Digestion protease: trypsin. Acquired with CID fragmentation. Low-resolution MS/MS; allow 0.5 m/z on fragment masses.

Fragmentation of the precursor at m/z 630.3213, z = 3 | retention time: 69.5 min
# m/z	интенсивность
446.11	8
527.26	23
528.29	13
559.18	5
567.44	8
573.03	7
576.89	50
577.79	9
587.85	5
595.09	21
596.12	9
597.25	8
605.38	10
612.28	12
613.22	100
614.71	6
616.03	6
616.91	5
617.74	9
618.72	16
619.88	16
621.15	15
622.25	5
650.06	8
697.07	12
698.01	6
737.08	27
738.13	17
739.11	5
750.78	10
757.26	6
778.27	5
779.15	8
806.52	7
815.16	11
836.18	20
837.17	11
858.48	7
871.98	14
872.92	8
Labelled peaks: 527.26 [b11++ or b5], 576.89 [b12++], 650.06 [y5], 697.07 [b7], 698.01 [b7 M+1], 737.08 [y6], 750.78 [b15++], 779.15 [y15++], 815.16 [b16++], 836.18 [y7], 837.17 [y7 M+1], 871.98 [b17++]
Possible peptides: {"TAC[Carbamidomethyl]PPGIADGLVSNFEIK": "very likely, 90%"}
PTMs: carbamidomethylation on C3
Chemical formula: C83H133N21O27S
Monoisotopic mass: 1887.9400 Da
Precursor error: +1.1 ppm
Share of listed intensity explained: 36%
Precursor neutral mass: 1887.942 Da
Order taken from the database: T1-C3, P4-I7, A8-L11, N14-F15